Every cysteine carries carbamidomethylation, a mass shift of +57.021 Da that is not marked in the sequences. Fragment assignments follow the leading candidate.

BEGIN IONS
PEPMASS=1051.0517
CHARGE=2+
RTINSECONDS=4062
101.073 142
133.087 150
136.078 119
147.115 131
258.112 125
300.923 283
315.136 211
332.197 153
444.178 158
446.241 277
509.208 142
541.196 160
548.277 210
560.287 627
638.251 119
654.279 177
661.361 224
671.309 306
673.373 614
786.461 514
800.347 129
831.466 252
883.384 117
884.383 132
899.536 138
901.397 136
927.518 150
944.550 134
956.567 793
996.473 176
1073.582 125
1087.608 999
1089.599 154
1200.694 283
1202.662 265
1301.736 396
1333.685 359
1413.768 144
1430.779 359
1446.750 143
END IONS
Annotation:
y1: 147.115
y3: 332.197
y5: 446.241
y6: 560.287
y7: 673.373
y8: 786.461
y9: 899.536
y10: 956.567
y11: 1087.608
y12: 1200.694
y13: 1301.736
y14: 1430.779
b3: 315.136
b4: 444.178
b6: 671.309
b7: 800.347
b8: 901.397
y14-17: 1413.768
b5-17: 541.196
b6-17: 654.279
b8-18: 883.384
b8-17: 884.383
b9-18: 996.473
int(QE): 258.112
Imm-Q: 101.073
Proposed peptides:
1. ADQENLETIMGLIINGGNAK: 0.99
Elemental formula: C88H149N25O32S
Monoisotopic mass: 2100.0521 Da
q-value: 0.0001
Protein: PTS lactose/cellobiose transporter subunit IIA (CKN69_01830, A0A4R9CKQ2)
Protein's organism: Carnobacterium divergens
Residues the ladder does not order: A1-Q3, N5-L6, N18-A19

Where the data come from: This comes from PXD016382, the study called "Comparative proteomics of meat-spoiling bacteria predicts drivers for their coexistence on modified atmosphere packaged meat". Recorded for this sample: material: bacterial cells; medium: meat simulation medium; time: exponential growth phase. The enzyme used for digestion was trypsin. Fragment spectra were generated by HCD and measured on Q Exactive HF-X.